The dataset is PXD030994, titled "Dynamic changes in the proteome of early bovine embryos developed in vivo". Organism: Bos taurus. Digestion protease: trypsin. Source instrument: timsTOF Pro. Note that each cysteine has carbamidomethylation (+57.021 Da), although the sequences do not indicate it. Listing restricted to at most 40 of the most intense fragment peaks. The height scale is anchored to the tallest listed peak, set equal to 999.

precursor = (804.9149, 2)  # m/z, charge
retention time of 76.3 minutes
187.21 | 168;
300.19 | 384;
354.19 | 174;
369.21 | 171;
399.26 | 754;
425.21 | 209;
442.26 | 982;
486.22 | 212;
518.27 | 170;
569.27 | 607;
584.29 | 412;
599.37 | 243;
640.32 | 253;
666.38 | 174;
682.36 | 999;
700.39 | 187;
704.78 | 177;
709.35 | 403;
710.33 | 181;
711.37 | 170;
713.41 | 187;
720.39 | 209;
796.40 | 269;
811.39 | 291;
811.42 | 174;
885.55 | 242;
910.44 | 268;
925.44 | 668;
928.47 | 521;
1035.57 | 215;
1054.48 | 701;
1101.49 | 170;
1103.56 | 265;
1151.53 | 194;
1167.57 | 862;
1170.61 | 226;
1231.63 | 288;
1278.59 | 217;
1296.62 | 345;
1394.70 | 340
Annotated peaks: 569.27: y4 | 682.36: y5 | 811.39: y6 | 925.44: y7 | 1054.48: y8 | 1167.57: y9 | 584.29: y9^2+ | 1394.70: y11 | 442.26: b4 | 1231.63: y10-64 | 1278.59: y10-17 | 666.38: b6-18 | 910.44: b8-17 | 1170.61: b10-17 | 796.40: precursor-17^2+ | 486.22: int. LENE
Proposed peptide: TIVQLENELFQM(+15.99)K
Match probability: 99%
Monoisotopic mass: 1607.8229 Da | Error: -4.8 ppm | Protein: Pre-mRNA-splicing factor SPF27 (BCAS2, Q5E9D4) | Measured neutral mass: 1607.815 Da